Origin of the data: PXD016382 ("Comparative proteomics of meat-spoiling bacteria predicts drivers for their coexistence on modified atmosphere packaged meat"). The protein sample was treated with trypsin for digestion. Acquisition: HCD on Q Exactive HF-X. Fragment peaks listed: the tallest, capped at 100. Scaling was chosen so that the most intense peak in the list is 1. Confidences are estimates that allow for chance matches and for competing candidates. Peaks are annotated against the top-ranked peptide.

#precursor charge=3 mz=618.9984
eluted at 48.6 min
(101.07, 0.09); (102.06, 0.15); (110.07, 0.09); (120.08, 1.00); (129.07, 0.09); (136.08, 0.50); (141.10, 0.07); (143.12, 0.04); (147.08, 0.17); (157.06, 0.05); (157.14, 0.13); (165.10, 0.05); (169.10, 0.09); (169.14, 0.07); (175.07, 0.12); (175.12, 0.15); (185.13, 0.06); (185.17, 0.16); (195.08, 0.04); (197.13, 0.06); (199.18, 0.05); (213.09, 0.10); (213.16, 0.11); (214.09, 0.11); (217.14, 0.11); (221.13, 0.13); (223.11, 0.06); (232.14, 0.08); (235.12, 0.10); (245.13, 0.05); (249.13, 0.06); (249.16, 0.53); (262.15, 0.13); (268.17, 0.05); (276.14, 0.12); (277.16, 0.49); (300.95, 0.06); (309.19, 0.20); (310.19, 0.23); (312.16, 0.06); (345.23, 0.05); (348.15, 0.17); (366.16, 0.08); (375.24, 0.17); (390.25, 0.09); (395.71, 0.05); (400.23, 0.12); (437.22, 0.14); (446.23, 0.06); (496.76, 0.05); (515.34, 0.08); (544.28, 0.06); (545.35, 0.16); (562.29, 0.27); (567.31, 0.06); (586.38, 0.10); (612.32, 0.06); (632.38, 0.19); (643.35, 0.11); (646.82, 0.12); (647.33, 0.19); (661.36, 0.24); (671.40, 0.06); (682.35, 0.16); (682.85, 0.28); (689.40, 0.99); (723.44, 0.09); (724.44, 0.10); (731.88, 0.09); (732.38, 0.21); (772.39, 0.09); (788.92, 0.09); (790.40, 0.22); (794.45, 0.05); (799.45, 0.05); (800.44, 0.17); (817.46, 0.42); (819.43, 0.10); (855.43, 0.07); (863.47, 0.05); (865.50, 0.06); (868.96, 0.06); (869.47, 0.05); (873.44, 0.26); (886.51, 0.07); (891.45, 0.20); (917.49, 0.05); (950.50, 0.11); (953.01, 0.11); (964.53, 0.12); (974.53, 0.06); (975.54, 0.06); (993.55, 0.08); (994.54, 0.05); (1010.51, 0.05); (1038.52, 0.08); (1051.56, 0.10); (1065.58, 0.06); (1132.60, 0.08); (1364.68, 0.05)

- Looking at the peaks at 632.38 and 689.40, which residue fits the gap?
  Between the peaks lies a gap of 57.02, matching glycine (G), for which the residue mass is 57.02.

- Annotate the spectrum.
  y1 +R at 175.12, y2 +S at 262.15, y3 +I at 375.24, y5 +GI at 545.35, y6 +S at 632.38, y7 +G at 689.40, y8 +Q at 817.46, y9 +F at 964.53, y10 +T at 1065.58, b2 +HP at 235.12, b3 +M at 366.16, b5 +PV at 562.29, b6 +V at 661.36, b7 +E at 790.40, b7++ at 395.71, b8 +T at 891.45, b8++ at 446.23, b9 +F at 1038.52, y7-H2O at 671.40, y8-H2O at 799.45, y8-NH3 at 800.44, y8-H2O++ at 400.23, b3-H2O at 348.15, b5-H2O at 544.28, b6-H2O at 643.35, b7-H2O at 772.39, b8-H2O at 873.44, b8-H2O++ at 437.22, b12-H2O++ at 646.82, b14-H2O++ at 731.88, int. PV-CO at 169.14, int. PV at 197.13, int. TF-CO at 221.13, int. TF at 249.13, int. FQ at 276.14, imm. Q at 101.07, imm. E at 102.06, imm. H at 110.07, imm. F at 120.08, b12-H2O++ M+1 at 647.33

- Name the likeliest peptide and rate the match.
  HPMPVVETFQGSGIISR (99%)

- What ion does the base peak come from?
  Peak m/z 120.08 -> imm. F: the immonium ion of phenylalanine.

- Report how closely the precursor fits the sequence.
  Using the theoretical m/z of 618.9892, one obtains an error of +14.8 ppm.

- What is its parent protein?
  Acetolactate synthase AlsS (CNY62_11360, A0A1D2LI52, Brochothrix thermosphacta), residues 236 to 252; number of other genes with the same peptide: 1.

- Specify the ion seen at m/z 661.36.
  m/z 661.36 is b6: the first 6 residues (HPMPVV), charge 1+.